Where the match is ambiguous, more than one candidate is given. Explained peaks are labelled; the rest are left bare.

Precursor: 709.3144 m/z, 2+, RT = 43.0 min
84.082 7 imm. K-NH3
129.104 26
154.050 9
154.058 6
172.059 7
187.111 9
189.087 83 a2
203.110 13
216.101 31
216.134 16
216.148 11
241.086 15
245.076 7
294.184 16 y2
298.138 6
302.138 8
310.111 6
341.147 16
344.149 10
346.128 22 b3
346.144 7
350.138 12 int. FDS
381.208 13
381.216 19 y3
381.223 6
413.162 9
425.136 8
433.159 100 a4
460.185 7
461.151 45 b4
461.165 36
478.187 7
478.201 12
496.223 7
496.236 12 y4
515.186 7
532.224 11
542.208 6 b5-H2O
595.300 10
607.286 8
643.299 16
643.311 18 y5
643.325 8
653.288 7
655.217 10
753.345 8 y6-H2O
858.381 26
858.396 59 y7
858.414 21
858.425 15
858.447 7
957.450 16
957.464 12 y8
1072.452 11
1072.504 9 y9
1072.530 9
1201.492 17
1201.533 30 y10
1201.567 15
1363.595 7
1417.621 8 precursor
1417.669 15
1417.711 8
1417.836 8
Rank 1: SEEDVSQFDSKF [very strong]
Mods: none
Formula: C61H88N14O25
Theoretical neutral mass: 1416.6045 Da
Mass error: +6.9 ppm
Bond coverage: 8 of 11
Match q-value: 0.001
Protein match: Ribosomal protein S6 kinase beta-1 (RPS6KB1, P23443)
Residues: 375-386

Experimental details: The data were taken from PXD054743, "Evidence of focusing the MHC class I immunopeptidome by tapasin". In terms of species, the sample is from Homo sapiens. Experimental condition: strain: LCL 721.220; material: B-lymphoblast cell line; genotype: HLA-B*44:05 with tapasin; extract: MHC class I immunoaffinity purified peptides, acid eluted; fraction: 6. No digest: the peptides were measured without adding a protease. Data acquired on TripleTOF 5600.